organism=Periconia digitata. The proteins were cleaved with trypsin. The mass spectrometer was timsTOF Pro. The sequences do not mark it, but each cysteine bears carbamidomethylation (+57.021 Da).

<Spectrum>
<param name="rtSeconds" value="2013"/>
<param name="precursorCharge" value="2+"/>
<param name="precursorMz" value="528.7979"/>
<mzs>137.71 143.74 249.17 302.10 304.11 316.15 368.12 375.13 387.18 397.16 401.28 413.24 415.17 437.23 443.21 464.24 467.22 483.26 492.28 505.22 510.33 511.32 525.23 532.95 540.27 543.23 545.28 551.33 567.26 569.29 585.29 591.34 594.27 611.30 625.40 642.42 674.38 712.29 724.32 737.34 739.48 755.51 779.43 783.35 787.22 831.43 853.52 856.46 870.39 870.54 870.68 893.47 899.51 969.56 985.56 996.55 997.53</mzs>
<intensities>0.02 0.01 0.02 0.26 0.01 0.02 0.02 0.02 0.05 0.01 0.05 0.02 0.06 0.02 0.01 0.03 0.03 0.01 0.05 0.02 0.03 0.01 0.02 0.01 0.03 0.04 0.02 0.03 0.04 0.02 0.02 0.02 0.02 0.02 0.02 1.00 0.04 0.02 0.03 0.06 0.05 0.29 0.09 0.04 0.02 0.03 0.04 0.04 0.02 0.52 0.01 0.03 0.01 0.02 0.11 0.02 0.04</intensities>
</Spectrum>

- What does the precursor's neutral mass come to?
  With 1.00728 as the proton mass, (m/z − 1.00728) × 2 = 1055.581 Da.

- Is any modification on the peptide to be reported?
  Negative.

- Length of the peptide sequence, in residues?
  Number of residues: 9.

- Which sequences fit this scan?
  ADDLIQLIR
Conf.: near certain, 99%
Also possible: none close

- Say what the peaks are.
  302.10 b3, 387.18 a4, 401.28 y3, 415.17 b4, 625.40 y5-NH3, 642.42 y5, 755.51 y6, 853.52 y7-NH3, 870.54 y7, 985.56 y8

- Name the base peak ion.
  What appears at m/z 642.42 is y5, namely the last 5 residues (IQLIR), charge 1+.

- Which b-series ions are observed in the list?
  b3 and b4.